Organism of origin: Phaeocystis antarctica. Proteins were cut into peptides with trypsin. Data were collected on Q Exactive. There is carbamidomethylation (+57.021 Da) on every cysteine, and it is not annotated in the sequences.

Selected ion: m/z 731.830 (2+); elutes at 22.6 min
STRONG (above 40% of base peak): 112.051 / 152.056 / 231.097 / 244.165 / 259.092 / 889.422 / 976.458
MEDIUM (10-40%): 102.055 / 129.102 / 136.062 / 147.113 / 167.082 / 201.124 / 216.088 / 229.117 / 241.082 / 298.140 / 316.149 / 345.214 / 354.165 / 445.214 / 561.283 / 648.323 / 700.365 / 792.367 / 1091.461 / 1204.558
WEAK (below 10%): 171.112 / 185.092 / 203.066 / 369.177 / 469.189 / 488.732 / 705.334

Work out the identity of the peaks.
ion	m/z
y9	889.422
b2	259.092
a2	231.097
y10	976.458
y2	244.165
y1-H2O	129.102
y9++	445.214
y8	792.367
b2-H2O	241.082
int LD	229.117
y12	1204.558
int SP-H2O	167.082
a1	102.055
y3	345.214
y1	147.113
int LDS	316.149
y6	648.323
b3-H2O	354.165
int LDS-H2O	298.140
y5	561.283
int LD-CO	201.124
y10++	488.732
y7	705.334
int DS	203.066
b4-H2O	469.189
int SP	185.092

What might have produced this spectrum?
EELDSPSGSSETPK [near certain]

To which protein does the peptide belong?
Protein xylosyltransferase (PANT1444_LOCUS19463, A0A7S0NES4), residues 43 to 56.

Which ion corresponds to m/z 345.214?
m/z 345.214 = y3; the last 3 residues (TPK), charge 1+.

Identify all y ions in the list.
y1, y2, y3, y5, y6, y7, y8, y9, y10 and y12.